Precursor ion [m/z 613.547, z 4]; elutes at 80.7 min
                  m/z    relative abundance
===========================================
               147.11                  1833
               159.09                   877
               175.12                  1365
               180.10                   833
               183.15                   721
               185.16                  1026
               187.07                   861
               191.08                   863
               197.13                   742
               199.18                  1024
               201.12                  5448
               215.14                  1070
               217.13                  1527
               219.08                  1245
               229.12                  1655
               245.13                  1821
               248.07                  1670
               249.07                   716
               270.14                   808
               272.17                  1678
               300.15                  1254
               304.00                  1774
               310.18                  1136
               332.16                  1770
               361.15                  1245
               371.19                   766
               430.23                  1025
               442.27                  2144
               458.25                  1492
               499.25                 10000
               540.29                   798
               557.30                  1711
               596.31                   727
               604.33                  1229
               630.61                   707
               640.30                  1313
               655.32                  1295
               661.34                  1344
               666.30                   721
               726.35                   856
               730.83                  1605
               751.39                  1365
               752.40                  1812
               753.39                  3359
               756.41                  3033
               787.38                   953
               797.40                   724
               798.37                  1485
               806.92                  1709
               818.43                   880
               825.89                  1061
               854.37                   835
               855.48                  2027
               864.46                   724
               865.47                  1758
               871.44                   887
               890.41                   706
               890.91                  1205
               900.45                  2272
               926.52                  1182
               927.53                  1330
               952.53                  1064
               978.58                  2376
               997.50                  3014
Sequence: M[+15.9949]ALLVQELSSHQWDAADDIHR, fairly high
Mods: oxidation on M1
Molecular formula: C105H163N31O35S
Monoisotopic mass: 2450.1649 Da
Bonds covered: 9 of 20
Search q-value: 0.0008
Taxon: Bos taurus
Observed mass: 2450.159 Da
Order not fixed by the main ion series: M1-A2, L4-Q6, L8-D14, D18-H20
Assignments:
ion	m/z
b3	332.16
y1	175.12
y5	655.32
b2	219.08
y15²⁺ M+1	890.91
y14²⁺	825.89
Imm-W	159.09
a2	191.08
y6	726.35
y4	540.29
y7	797.40
y15²⁺	890.41
Further peaks fit a co-eluting peptide: GEIAVNALWPR/2 at m/z 613.34, with b2 187.07, y2 272.17, b3 300.15, b4 371.19, y3 458.25, y6 756.41, y7 855.48, y8 926.52

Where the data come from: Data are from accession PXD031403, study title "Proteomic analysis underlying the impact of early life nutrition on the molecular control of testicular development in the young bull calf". Biological source: Bos taurus. The protein sample was treated with trypsin for digestion. Mass spectrometer Q Exactive, fragmentation HCD.